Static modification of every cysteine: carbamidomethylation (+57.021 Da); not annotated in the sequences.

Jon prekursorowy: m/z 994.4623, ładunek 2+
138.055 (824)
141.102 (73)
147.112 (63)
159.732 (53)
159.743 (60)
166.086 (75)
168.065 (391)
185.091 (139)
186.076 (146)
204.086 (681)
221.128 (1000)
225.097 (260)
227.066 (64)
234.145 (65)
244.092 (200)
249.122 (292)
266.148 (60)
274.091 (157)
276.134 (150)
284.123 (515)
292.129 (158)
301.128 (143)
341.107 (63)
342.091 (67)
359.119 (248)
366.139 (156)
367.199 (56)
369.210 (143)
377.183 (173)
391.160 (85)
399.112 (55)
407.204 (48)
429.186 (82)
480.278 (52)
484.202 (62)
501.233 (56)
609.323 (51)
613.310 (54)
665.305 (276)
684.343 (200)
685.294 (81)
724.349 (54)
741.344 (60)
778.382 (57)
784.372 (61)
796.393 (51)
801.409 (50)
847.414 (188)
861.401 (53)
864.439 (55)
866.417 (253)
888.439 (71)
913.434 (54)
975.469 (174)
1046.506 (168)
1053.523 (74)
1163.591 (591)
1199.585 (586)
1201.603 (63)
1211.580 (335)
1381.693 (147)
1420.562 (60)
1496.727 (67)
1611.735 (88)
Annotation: a2 = 221.13, y10 = 1211.58, b2 = 249.12, y5 = 665.31, internal QDD = 359.12, b3 = 377.18, y12 = 1381.69, y14 = 1611.74, internal FQD = 391.16, internal HYQ = 429.19, y1 = 166.09, y8 = 1053.52, y13 = 1496.73, y6 = 778.38, y15-H2O 2+ = 861.40
Possible identities:
  TFQDDGLGTFQLHYQAF, 99%
Modifications: none | Elemental formula: C92H126N22O28 | Calculated mass: 1986.9112 Da | Matched intensity: 28% | Cleavages seen: 9 of 16 | Protein match: Seizure 6-like protein (SEZ6L, Q9BYH1) | Protein positions: 373-389 | Measured neutral mass: 1986.910 Da | Order taken from the database: T1-F2, G6-L7, G8-T9, F10-Q11, H13-A16

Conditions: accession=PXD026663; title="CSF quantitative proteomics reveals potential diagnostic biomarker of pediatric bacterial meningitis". Species: Homo sapiens. Sample details: material: cerebrospinal fluid. Proteins were proteolysed with trypsin. Acquisition instrument: Q Exactive. Fragments with a clear isotope pattern were recalculated as singly charged ions.